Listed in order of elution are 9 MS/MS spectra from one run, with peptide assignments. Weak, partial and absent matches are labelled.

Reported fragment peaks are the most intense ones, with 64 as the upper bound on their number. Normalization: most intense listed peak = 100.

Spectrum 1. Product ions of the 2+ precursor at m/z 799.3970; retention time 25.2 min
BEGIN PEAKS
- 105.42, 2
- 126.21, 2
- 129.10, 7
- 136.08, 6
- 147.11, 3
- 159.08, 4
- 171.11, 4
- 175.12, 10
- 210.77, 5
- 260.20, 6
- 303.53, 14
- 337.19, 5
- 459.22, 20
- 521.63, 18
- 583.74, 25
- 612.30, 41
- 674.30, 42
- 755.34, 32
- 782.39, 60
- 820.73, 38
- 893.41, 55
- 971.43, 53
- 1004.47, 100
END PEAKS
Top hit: unidentified

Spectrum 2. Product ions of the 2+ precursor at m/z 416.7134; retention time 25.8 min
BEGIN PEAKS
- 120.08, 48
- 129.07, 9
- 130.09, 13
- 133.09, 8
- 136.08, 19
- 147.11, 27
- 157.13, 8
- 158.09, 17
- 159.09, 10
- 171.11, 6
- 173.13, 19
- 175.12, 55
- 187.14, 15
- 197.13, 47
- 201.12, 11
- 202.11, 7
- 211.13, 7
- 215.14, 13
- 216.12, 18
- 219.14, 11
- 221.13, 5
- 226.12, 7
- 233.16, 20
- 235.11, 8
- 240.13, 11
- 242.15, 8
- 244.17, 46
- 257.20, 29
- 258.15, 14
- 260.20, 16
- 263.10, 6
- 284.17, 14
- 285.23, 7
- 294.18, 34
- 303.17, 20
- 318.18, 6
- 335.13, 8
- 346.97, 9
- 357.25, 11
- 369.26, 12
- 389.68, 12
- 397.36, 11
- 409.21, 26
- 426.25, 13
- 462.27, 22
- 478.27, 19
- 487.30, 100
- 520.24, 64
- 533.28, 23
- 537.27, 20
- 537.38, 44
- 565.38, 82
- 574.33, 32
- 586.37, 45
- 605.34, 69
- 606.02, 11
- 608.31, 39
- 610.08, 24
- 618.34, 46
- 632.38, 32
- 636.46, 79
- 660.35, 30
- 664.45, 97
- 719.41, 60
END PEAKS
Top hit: unidentified

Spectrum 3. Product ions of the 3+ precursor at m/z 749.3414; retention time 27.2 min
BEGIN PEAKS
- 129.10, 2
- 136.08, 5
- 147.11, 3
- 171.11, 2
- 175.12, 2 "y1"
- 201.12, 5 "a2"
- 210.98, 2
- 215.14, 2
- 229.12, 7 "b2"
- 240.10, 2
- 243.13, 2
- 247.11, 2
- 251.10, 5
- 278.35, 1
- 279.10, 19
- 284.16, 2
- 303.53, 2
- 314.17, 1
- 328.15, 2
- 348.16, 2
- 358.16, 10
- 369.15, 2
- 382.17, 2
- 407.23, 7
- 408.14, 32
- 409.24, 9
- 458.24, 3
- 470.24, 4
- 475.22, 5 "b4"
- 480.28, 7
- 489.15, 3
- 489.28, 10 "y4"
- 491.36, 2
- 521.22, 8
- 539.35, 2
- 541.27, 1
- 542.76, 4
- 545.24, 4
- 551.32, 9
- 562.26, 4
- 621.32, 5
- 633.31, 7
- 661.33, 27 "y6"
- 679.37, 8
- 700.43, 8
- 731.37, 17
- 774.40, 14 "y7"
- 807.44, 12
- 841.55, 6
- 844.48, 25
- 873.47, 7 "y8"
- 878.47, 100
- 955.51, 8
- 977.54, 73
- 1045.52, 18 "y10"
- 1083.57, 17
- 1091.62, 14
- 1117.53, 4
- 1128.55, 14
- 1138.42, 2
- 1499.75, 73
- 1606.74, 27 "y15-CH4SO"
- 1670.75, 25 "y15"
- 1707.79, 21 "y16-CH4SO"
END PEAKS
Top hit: VEVM(ox)TPEDHM(ox)GDVIGDLNSR (highly likely, 90%)
Matched intensity: 23% | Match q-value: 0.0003 | Stretches of unproven order: V1-E2, V3-M4, P6-M10, G11-D12, G15-D16, L17-S19

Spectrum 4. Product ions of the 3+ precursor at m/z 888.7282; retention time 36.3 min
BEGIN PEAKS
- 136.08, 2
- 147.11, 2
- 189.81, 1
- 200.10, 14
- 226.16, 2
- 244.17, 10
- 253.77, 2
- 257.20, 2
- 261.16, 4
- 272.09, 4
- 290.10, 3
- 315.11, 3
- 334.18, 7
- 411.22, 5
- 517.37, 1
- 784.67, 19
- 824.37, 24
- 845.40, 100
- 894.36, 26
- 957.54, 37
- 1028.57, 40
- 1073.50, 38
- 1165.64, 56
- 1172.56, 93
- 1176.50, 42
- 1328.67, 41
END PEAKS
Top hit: unidentified

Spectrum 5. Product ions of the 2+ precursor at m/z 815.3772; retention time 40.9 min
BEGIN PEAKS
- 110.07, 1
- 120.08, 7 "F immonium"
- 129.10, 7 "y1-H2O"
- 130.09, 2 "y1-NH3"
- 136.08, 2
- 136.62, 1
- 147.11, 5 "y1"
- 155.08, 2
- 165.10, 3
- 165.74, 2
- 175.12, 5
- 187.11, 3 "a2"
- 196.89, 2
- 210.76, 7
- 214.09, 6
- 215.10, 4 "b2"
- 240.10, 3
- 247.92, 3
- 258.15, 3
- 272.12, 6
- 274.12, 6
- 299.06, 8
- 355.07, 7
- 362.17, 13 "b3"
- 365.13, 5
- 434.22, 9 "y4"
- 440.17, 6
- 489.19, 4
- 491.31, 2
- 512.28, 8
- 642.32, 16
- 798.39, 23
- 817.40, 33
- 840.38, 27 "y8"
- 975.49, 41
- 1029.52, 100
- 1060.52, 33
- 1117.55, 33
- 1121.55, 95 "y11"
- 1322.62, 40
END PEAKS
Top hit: DVFM(ox)PALSSTMTEGK (highly likely, 90%)
Matched intensity: 29% | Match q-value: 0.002 | Stretches of unproven order: D1-V2, P5-L7, S8-M11, T12-G14

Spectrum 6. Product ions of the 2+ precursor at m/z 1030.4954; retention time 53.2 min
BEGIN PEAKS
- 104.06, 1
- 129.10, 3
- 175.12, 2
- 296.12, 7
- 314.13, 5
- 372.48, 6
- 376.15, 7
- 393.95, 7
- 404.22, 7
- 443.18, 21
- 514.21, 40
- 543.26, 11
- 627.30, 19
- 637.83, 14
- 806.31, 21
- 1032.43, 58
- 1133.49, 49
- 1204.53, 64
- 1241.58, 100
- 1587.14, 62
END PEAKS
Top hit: none found

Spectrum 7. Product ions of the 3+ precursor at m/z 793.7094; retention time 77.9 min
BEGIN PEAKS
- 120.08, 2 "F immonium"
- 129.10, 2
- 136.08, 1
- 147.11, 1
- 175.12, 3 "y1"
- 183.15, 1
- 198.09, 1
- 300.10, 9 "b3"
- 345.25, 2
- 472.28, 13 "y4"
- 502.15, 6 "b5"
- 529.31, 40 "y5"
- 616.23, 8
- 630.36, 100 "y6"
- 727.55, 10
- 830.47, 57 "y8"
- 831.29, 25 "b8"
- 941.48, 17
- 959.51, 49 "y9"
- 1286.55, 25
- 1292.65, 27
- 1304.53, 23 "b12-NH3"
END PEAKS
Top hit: (pyro)-QGMSDEEAFKQSVESITGPISR (highly likely, 90%)
Matched intensity: 77% | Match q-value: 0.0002 | Stretches of unproven order: Q1-M3, S4-D5, E6-A8, F9-V13, S15-I16, P19-S21

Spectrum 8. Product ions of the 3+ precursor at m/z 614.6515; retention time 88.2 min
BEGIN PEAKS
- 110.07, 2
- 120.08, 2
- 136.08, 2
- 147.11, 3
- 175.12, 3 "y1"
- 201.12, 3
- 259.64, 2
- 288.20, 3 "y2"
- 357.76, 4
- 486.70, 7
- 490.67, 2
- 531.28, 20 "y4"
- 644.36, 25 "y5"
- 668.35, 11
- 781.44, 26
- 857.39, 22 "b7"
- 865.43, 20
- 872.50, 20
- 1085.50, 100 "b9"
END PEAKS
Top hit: LPERDDMLDILNELR (highly likely, 90%)
Matched intensity: 62% | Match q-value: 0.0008 | Stretches of unproven order: L1-M7, L8-D9, N12-E13

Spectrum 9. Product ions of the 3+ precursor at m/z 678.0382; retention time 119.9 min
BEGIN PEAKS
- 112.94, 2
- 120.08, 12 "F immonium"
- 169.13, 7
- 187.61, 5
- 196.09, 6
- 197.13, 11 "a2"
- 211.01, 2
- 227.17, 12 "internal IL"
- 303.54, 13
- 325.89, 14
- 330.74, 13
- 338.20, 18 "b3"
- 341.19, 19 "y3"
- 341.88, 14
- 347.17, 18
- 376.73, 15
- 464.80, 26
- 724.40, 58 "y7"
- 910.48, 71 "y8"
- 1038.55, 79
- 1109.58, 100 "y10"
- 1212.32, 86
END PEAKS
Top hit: (pyro)-QILIEPVFAQWIQAAHGK (highly likely, 90%)
Matched intensity: 50% | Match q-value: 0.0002 | Stretches of unproven order: Q1-L3, I4-F8, A9-Q10, I12-A15, H16-K18

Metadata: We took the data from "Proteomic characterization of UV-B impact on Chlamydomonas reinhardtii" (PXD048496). The sample was obtained from Chlamydomonas reinhardtii. Digestion protease: trypsin. Spectra were acquired on Q Exactive HF.